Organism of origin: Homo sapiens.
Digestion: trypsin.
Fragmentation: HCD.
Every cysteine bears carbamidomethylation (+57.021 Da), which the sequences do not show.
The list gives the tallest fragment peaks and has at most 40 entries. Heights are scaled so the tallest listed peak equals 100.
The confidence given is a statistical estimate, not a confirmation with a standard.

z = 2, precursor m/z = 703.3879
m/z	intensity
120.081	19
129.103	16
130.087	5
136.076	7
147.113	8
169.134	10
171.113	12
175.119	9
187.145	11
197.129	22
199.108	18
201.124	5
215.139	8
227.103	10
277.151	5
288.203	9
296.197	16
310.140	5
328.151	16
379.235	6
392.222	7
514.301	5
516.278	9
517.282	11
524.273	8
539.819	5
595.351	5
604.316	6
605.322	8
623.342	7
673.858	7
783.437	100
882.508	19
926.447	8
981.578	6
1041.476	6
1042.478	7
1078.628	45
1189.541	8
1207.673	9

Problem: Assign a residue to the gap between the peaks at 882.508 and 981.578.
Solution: The gap is 99.070, which matches valine (V), residue mass 99.068.

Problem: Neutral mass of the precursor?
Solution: With 1.00728 as the proton mass, (m/z − 1.00728) × 2 = 1404.761 Da.

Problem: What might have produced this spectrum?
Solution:
1. TPEPVVPTAPELR (very high, 99%)

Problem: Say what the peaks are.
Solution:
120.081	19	none
129.103	16	none
130.087	5	none
136.076	7	none
147.113	8	none
169.134	10	int PV-CO
171.113	12	a2
175.119	9	y1
187.145	11	none
197.129	22	int PV
199.108	18	b2
201.124	5	none
215.139	8	none
227.103	10	int PE
277.151	5	none
288.203	9	y2
296.197	16	int PVV
310.140	5	b3-H2O
328.151	16	b3
379.235	6	none
392.222	7	y7++
514.301	5	y4
516.278	9	none
517.282	11	none
524.273	8	b5
539.819	5	y10++
595.351	5	none
604.316	6	none
605.322	8	none
623.342	7	b6
673.858	7	none
783.437	100	y7
882.508	19	y8
926.447	8	none
981.578	6	y9
1041.476	6	none
1042.478	7	none
1078.628	45	y10
1189.541	8	none
1207.673	9	y11

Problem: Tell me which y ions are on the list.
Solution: y1, y2, y4, y7, y8, y9, y10 and y11.

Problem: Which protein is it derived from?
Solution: Mediator of DNA damage checkpoint protein 1 (MDC1, Q14676), residues 1280 to 1292.

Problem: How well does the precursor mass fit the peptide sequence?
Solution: Theoretical m/z = 703.3879, thus error = 0.0 ppm.

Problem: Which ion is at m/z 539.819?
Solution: mz=539.819; ion=y10++; description=the last 10 residues (PVVPTAPELR), charge 2+